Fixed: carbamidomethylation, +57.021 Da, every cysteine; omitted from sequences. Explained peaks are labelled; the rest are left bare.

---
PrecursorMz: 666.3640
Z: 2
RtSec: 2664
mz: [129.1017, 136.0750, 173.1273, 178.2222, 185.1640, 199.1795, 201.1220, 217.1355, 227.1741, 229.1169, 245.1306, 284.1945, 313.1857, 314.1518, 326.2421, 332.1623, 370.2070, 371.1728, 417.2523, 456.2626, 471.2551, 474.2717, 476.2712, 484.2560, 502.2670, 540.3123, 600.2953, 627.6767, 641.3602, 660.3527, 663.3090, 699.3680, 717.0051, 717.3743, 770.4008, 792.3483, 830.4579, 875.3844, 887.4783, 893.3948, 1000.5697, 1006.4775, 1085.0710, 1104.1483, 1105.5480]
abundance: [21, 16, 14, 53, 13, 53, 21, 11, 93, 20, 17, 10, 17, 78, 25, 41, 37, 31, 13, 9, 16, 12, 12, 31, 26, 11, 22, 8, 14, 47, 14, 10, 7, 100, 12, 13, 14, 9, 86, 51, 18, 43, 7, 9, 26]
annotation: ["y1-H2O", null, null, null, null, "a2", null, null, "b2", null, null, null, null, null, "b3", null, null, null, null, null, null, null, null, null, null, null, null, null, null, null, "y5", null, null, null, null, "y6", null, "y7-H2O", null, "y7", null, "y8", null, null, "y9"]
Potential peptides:
#1 LLVITEENSWK (confidence 99%)
Modifications: none
Monoisotopic mass: 1330.7133 Da
Error: +0.1 ppm
Backbone bonds with an ion: 5 of 10
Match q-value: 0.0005
Source protein: Pyridoxamine 5'-phosphate oxidase family protein (MSMEG_3863, A0QZ16)
Organism: Mycolicibacterium smegmatis
Stretches of unproven order: E7-K11

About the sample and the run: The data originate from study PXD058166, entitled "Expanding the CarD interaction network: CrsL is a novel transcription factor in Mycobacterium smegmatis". Sampled organism(s): Mycolicibacterium smegmatis. The sample: material: cells; genotype: CarD-FLAG; treatment: anhydrotetracycline induction; dose: 1 ng/mL anhydrotetracycline; time: stationary phase (24 h); medium: Middlebrook 7H9 with 0.2% glycerol and 0.05% Tween 80; extract: anti-FLAG immunoprecipitation eluate. The digest was prepared with trypsin. The measurements used Orbitrap Fusion Lumos as the mass spectrometer and HCD for fragmentation.